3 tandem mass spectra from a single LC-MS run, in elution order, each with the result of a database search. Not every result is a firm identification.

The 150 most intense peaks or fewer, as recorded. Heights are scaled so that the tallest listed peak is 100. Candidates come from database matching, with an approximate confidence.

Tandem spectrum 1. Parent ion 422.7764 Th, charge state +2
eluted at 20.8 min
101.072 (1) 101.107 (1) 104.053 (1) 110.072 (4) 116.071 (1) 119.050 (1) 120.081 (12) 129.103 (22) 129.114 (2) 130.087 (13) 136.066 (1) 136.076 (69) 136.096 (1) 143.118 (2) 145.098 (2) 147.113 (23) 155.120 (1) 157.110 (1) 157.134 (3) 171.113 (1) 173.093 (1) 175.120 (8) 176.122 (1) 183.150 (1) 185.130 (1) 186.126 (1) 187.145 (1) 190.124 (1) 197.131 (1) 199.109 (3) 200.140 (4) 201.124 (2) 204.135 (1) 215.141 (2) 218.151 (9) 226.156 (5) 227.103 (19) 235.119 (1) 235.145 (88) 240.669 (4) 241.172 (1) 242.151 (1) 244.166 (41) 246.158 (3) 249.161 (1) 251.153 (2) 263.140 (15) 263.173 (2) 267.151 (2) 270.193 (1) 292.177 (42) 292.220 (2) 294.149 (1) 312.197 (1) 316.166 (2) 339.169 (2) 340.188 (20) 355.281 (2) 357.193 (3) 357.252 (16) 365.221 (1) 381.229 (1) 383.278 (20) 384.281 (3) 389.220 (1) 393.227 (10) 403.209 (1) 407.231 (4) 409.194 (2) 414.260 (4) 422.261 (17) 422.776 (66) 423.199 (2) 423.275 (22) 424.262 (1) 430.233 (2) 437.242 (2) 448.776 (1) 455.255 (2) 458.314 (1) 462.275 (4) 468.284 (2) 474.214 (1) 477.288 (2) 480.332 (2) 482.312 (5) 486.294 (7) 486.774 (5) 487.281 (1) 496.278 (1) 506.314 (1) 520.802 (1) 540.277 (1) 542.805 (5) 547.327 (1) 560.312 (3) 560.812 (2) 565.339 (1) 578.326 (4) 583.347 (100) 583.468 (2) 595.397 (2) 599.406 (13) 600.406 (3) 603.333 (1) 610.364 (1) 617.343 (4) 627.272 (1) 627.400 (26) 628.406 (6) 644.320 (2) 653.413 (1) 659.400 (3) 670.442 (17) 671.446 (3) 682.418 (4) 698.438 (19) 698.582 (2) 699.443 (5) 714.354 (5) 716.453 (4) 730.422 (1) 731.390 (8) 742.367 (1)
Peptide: RLLPFAK (0.99)
PTMs: none | Calculated monoisotopic mass: 843.5331 Da | Precursor error: +6.1 ppm | Explained intensity: 34% | Precursor neutral mass: 843.538 Da | Stretches of unproven order: R1-L2
Peak identities:
101.107,immonium K
120.081,immonium F
129.103,y1-H2O+
129.114,a1+
130.087,y1-NH3+
147.113,y1+
200.140,y2-H2O+
201.124,y2-NH3+
218.151,y2+
240.669,b4++
241.172,b4++ isotope
270.193,b2+
355.281,a3+
365.221,y3+
383.278,b3+
384.281,b3+ isotope
414.260,prec-NH3++
422.776,prec++
423.275,prec++ isotope
462.275,y4+
480.332,b4+
599.406,a5+
600.406,a5+ isotope
627.400,b5+
628.406,b5+ isotope
670.442,a6+
671.446,a6+ isotope
698.438,b6+
699.443,b6+ isotope
Probable second peptide in the scan: YVPELPK, charge 2, m/z 423.24; its peaks: y2+ 244.166, b2+ 263.140, y3+ 357.252, y4+ 486.294, y5+ 583.347, y6+ 682.418

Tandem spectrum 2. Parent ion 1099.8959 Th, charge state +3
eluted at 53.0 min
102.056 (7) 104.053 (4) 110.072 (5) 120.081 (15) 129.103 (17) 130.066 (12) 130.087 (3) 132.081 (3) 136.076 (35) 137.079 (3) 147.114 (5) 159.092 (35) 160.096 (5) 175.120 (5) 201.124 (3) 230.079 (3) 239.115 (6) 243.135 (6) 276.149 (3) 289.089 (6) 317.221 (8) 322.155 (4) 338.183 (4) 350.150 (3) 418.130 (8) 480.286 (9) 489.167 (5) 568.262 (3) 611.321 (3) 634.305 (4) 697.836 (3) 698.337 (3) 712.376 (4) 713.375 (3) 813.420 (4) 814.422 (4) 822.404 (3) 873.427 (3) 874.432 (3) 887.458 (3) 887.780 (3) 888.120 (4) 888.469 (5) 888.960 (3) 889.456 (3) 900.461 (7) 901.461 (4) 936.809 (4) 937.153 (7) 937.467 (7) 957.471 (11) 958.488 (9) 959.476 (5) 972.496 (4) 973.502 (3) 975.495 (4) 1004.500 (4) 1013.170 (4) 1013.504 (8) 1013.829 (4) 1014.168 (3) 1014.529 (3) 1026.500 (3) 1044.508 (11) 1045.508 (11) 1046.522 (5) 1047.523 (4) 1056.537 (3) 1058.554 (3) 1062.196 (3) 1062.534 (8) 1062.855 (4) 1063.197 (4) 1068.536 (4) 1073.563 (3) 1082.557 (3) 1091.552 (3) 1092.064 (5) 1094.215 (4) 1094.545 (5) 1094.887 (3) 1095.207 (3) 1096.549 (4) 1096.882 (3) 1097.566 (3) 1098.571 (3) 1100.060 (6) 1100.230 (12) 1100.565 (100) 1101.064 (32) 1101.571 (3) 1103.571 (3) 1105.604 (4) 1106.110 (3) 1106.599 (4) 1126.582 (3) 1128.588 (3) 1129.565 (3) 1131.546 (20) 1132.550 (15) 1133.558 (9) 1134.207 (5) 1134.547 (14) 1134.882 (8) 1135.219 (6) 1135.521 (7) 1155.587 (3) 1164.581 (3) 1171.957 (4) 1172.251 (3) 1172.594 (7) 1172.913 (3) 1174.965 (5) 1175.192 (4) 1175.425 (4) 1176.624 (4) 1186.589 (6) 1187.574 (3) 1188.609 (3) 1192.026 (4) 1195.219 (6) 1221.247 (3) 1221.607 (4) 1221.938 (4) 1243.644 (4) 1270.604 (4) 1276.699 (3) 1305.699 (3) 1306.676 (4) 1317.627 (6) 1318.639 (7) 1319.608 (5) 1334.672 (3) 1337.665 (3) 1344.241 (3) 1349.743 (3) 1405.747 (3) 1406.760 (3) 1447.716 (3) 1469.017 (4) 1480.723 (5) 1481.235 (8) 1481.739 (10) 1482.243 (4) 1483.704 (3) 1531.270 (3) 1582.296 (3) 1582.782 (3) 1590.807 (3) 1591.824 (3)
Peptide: HTVPNSADLSMLAGALEGEVENEFELGLAKR (0.60)
Precursor neutral mass: 3296.666 Da
Peak identities:
102.056,immonium E
104.053,immonium M
110.072,immonium H
120.081,immonium F
175.120,y1+
239.115,b2+
338.183,b3+
568.262,b11-H2O++
697.836,b14++
698.337,b14++ isotope
972.496,y18-NH3++
1094.215,prec-NH3+++
1094.545,prec-NH3+++ isotope
1094.887,prec-NH3+++ 2nd isotope
1129.565,y21-H2O++
1135.521,b11-H2O+
1176.624,y10+
1305.699,y11+
1337.665,b13+
1447.716,b15-H2O+
1480.723,y28++
1481.235,y28++ isotope
1481.739,y28++ 2nd isotope
1482.243,y28++ 3rd isotope
1590.807,y14+
1591.824,y14+ isotope

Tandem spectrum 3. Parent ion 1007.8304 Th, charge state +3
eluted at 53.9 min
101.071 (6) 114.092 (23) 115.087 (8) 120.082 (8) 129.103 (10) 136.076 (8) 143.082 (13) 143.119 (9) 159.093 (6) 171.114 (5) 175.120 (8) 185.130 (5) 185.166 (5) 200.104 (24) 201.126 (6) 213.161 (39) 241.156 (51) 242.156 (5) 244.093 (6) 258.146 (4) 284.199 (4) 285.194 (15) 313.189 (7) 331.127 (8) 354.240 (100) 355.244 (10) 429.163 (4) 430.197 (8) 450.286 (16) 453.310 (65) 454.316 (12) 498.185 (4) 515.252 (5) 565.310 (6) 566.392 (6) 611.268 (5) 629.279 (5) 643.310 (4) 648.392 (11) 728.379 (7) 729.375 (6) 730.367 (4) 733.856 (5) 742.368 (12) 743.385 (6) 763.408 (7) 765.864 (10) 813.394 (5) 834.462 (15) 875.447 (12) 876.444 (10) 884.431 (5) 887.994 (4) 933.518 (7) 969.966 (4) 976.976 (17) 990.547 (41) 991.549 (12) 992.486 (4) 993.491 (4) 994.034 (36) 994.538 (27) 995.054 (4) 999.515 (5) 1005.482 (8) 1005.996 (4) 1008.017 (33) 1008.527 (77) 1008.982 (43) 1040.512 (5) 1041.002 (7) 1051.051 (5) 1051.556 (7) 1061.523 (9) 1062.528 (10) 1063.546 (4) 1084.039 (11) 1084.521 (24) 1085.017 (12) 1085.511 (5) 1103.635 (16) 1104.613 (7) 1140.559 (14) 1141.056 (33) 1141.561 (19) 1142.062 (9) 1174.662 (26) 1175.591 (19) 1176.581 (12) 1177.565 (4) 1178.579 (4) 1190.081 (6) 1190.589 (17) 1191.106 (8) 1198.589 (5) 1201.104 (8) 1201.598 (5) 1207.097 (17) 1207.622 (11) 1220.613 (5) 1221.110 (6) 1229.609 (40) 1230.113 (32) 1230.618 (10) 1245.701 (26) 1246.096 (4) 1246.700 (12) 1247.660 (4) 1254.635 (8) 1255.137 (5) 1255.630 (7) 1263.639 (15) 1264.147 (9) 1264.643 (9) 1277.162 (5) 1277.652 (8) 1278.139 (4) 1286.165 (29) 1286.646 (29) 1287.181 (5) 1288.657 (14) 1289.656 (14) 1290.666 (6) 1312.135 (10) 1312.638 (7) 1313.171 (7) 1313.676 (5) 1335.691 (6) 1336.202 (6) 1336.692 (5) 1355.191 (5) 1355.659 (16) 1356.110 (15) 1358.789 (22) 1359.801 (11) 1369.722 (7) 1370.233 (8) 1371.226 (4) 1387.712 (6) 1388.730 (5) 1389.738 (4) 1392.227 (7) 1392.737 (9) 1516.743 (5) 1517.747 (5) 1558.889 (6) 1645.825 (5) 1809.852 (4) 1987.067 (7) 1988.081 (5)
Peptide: AAGLSDQVISAAEYEEVLNWFYDFRK (0.99)
PTMs: none | Calculated monoisotopic mass: 3020.4556 Da | Precursor error: +4.6 ppm | Explained intensity: 20% | Precursor neutral mass: 3020.469 Da | Stretches of unproven order: S5-D6, I9-S10, A11-Y14, F24-K26
Peak identities:
101.071,immonium Q
115.087,a2+
120.082,immonium F
129.103,y1-H2O+
136.076,immonium Y
143.082,b2+
159.093,immonium W
200.104,b3+
285.194,a4+
313.189,b4+
450.286,y3+
515.252,b6+
565.310,y4+
643.310,b7+
728.379,y5+
729.375,y5+ isotope
742.368,b8+
875.447,y6+
876.444,y6+ isotope
1040.512,y16++
1061.523,y7+
1062.528,y7+ isotope
1140.559,y18++
1141.056,y18++ isotope
1141.561,y18++ 2nd isotope
1142.062,y18++ 3rd isotope
1175.591,y8+
1190.081,y19++
1288.657,y9+
1289.656,y9+ isotope
1290.666,y9+ 2nd isotope
1369.722,y10-H2O+
1387.712,y10+
1516.743,y11+
1517.747,y11+ isotope
1645.825,y12+

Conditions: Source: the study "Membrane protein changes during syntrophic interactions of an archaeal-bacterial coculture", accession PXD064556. Species in the dataset: Nitratidesulfovibrio vulgaris str. Hildenborough and Methanococcus maripaludis S2. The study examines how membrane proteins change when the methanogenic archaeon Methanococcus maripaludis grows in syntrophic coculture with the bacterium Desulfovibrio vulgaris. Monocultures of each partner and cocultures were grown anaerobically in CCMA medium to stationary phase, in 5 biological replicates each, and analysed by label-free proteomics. Sample conditions: material: whole cells; medium: CCMA medium, anaerobic, 37 °C; time: stationary phase. Proteins were proteolysed with trypsin. Spectra were acquired by HCD fragmentation; the instrument was Orbitrap Exploris 480.